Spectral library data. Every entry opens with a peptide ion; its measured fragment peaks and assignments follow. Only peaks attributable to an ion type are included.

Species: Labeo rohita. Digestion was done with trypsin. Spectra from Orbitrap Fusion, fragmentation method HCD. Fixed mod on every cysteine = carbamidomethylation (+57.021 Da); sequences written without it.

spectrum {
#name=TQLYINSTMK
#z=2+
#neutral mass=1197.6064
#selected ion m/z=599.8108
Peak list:
129.101; 68 "y1-H2O"
130.085; 9 "y1-NH3"
136.075; 38 "imm. Y"
147.112; 14 "y1"
202.117; 8 "a2"
212.102; 13 "b2-H2O"
230.112; 100 "b2"
278.152; 6 "y2"
325.183; 4 "b3-H2O"
343.196; 19 "b3"
379.199; 8 "y3"
466.228; 10 "y4"
504.278; 5 "internal LYIN"
540.279; 7 "y9-H2O(2+)"
580.275; 29 "y5"
693.356; 41 "y6"
716.351; 9 "b6-NH3"
856.418; 62 "y7"
969.501; 91 "y8"
1080.526; 9 "y9-NH3"
}
Est. probability: 0.99